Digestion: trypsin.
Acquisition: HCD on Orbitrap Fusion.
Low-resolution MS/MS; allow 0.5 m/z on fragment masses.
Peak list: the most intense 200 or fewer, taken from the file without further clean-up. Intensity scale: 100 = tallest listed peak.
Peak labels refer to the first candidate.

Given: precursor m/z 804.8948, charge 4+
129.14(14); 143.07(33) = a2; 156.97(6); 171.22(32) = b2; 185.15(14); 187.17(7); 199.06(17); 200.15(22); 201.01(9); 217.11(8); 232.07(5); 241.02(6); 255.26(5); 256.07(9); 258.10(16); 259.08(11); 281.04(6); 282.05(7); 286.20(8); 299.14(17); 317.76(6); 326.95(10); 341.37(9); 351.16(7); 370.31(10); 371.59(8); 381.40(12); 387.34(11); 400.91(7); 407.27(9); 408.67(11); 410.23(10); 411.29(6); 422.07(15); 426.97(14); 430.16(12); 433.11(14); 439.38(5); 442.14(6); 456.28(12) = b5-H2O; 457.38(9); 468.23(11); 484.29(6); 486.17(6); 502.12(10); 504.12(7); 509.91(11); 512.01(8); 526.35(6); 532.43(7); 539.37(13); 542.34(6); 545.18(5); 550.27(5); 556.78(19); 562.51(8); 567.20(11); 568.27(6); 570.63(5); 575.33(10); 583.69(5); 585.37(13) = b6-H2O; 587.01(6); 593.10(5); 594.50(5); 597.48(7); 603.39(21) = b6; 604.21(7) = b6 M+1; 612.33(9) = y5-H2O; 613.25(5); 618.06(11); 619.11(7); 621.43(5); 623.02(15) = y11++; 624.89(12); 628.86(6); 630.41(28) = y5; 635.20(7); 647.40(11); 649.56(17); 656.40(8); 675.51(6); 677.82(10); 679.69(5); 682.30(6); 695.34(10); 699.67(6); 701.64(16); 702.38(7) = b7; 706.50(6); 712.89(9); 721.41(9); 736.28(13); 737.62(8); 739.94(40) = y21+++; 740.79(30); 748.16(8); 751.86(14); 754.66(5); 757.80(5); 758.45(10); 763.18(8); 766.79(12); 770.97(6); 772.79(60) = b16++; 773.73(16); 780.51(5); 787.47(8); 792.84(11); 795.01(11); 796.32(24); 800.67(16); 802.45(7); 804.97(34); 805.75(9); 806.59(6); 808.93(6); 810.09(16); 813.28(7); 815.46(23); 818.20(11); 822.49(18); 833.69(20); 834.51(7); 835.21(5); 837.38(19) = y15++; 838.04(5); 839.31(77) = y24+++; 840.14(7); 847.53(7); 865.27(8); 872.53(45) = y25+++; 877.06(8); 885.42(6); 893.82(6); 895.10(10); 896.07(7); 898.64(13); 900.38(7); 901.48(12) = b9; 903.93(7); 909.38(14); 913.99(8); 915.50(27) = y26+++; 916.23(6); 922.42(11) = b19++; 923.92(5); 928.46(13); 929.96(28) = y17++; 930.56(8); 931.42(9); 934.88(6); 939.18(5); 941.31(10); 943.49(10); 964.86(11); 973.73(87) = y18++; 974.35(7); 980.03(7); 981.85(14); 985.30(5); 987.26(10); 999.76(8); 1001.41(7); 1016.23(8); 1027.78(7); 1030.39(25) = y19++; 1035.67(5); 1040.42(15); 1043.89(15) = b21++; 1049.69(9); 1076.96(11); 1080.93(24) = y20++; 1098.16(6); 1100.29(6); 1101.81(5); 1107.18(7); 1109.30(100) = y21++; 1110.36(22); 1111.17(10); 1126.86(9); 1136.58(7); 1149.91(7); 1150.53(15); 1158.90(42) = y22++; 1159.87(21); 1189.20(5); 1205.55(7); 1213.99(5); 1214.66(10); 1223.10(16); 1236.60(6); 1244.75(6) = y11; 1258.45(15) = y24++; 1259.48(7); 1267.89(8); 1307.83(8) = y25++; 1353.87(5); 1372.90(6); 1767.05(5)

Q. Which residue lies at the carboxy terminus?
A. Lysine, K.

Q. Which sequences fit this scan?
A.
#1 VASSEEVAQVGTISANGDKEIGEMIAHAM(+15.99)QK (near certain, 99%)

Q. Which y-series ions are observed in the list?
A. y5, y11, y15, y17, y18, y19, y20, y21, y22, y24, y25 and y26.

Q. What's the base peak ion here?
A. m/z 1109.30, ion y21++, the last 21 residues (GTISANGDKEIGEMIAHAMQK), charge 2+.

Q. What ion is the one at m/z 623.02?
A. The m/z 623.02 peak is y11++, meaning the last 11 residues (IGEMIAHAMQK), charge 2+.

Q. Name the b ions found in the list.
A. b2, b6, b7, b9, b16, b19 and b21.